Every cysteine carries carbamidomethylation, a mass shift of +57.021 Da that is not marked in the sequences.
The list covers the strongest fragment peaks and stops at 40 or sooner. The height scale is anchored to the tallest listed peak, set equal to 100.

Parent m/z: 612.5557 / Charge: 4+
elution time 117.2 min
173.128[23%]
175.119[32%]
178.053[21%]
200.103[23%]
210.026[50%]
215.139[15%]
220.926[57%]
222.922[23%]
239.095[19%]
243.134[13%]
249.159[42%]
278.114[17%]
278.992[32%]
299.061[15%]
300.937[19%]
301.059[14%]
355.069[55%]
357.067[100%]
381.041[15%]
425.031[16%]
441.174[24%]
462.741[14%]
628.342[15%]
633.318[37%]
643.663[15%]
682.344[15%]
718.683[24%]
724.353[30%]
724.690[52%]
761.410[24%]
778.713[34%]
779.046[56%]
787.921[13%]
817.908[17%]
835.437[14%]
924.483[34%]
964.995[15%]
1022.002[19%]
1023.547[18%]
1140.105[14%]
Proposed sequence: IYQDAYRAEWQVYKEEISR
ID confidence: high, 90%
Modifications: none
Precursor error: +0.8 ppm
Matched intensity: 36%
Backbone bonds with an ion: 8 of 18
Protein match: Transcription factor A, mitochondrial (TFAM, Q00059)
Species: Homo sapiens
Ion assignments: 175.119 = y1+; 249.159 = a2+; 462.741 = y7++; 633.318 = y5+; 724.353 = y17+++; 724.690 = y17+++ M+1; 761.410 = y6+; 778.713 = y18+++; 779.046 = y18+++ M+1; 924.483 = y7+; 1022.002 = y16++; 1023.547 = y8+

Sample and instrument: Species in the dataset: Homo sapiens and Mus musculus. Digestion of the proteins employed trypsin. Run on Q Exactive.